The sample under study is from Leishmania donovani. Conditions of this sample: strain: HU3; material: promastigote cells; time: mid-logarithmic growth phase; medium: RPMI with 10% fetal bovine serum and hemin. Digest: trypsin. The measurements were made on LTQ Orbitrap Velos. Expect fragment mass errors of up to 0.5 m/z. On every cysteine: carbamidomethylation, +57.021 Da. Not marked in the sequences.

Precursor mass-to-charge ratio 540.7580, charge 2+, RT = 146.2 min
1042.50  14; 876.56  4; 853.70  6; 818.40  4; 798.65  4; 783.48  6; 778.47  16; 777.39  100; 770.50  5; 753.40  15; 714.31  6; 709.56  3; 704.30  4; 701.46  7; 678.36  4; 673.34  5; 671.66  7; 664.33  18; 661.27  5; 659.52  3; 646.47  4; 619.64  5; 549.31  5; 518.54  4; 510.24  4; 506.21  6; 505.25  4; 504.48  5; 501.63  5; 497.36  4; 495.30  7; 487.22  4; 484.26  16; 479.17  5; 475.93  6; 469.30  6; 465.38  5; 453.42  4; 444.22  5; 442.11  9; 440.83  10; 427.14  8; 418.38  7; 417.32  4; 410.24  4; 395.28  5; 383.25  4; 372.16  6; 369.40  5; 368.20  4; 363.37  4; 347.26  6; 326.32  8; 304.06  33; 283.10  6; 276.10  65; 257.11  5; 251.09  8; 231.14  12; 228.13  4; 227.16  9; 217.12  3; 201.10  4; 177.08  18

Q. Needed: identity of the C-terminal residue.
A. Residue: arginine (R).

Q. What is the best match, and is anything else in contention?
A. SSESLAMAER, probability 95%

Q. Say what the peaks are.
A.
a(3)	276.10
b(3) or y(2)	304.06
y(4)	506.21
y(6)-NH3	673.34
y(7)	777.39
y(7) isotope	778.47